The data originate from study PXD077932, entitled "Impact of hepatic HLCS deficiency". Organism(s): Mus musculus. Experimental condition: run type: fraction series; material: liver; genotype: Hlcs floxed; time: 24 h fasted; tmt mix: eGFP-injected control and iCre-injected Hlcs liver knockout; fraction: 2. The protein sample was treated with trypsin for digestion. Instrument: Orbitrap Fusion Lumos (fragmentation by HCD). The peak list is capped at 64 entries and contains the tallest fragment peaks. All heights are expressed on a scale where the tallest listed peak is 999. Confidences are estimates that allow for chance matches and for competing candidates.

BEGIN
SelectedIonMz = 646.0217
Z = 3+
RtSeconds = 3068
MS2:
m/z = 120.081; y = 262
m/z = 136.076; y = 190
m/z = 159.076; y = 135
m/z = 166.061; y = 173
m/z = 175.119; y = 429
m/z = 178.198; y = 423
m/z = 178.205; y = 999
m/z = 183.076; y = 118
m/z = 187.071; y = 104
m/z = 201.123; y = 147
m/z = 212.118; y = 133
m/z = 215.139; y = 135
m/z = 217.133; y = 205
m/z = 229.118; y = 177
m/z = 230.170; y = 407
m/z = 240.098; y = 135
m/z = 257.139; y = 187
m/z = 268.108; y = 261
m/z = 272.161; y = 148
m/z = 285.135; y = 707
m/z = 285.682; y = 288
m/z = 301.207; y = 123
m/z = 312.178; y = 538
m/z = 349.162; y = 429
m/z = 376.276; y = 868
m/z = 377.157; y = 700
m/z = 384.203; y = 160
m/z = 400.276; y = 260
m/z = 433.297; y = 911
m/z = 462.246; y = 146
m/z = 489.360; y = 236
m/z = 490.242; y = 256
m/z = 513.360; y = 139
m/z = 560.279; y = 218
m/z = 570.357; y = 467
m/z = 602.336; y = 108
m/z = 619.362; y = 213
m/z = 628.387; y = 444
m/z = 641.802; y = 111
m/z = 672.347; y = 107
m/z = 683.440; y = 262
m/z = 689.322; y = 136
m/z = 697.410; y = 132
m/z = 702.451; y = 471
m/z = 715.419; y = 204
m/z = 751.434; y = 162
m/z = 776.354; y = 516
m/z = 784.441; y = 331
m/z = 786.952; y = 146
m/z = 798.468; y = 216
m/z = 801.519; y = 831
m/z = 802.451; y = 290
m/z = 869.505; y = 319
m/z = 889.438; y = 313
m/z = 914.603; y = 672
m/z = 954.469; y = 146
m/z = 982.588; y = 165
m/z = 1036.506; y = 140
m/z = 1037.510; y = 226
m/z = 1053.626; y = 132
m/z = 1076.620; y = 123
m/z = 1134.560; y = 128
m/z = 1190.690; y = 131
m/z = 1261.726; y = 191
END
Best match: FHVELEQALADLHGK(+229.16)
ID confidence: high
Theoretical neutral mass: 1935.0417 Da | Precursor mass error: +0.8 ppm | Explained intensity: 30% | Protein: 5-aminolevulinate synthase, non-specific, mitochondrial (Alas1, Q8VC19) | Protein positions: 291-305 | Measured neutral mass: 1935.043 Da | Order not fixed by the main ion series: F1-H2, E4-Q7
Interpreted peaks: y_2 433.297; y_1 376.276; b_2 285.135; y_3 570.357; tag ion 230.170; y_6 869.505; y_3^2 285.682; y_4 683.440; Imm-F 120.081; y_5 798.468; a_2 257.139; y_7 982.588; b_3 384.203; b_8 954.469; y_8 1053.626